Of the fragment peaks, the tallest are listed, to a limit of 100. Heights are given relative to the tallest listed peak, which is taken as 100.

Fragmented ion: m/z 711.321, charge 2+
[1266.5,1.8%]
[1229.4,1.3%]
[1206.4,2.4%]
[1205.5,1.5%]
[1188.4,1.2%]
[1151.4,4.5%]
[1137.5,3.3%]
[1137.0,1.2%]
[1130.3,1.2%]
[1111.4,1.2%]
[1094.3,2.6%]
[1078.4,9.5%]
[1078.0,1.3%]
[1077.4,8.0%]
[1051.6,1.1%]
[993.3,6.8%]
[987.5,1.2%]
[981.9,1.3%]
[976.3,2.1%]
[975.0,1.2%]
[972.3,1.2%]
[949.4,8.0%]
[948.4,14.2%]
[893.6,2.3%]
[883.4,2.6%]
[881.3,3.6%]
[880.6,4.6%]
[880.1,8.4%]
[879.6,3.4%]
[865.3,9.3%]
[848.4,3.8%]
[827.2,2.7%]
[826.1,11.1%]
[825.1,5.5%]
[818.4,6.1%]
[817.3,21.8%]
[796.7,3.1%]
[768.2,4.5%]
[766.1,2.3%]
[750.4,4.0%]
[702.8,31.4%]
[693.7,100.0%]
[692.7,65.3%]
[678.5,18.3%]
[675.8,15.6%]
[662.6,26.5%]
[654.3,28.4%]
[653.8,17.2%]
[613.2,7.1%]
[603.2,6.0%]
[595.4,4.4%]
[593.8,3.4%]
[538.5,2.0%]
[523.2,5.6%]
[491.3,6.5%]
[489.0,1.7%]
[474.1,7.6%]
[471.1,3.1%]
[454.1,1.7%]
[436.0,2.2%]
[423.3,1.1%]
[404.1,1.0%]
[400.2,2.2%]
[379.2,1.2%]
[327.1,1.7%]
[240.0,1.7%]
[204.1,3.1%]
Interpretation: DTQEMYYSTKR (99%)
Formula: C60H92N16O22S | Bonds covered: 7 of 10 | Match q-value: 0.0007 | Protein match: General transcription and DNA repair factor IIH helicase/translocase subunit XPB/SSL2 (SSL2, Q00578) | Position in protein: 712-722 | Species: Saccharomyces cerevisiae | Order not fixed by the main ion series: S8-R11
Labelled peaks:
m/z 327.1: b3-H2O+
m/z 400.2: y6-H2O++
m/z 474.1: b4+
m/z 491.3: y4+
m/z 603.2: y9++
m/z 653.8: y10++
m/z 654.3: y5+
m/z 750.4: b6-H2O+
m/z 768.2: b6+
m/z 817.3: y6+
m/z 818.4: y6+ isotope
m/z 948.4: y7+
m/z 949.4: y7+ isotope
m/z 1077.4: y8+
m/z 1229.4: b10-H2O+

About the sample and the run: The analysed material came from Saccharomyces cerevisiae. Enzyme: trypsin. Measurements were performed with Orbitrap Eclipse as the instrument. Expect fragment mass errors of up to 0.5 m/z.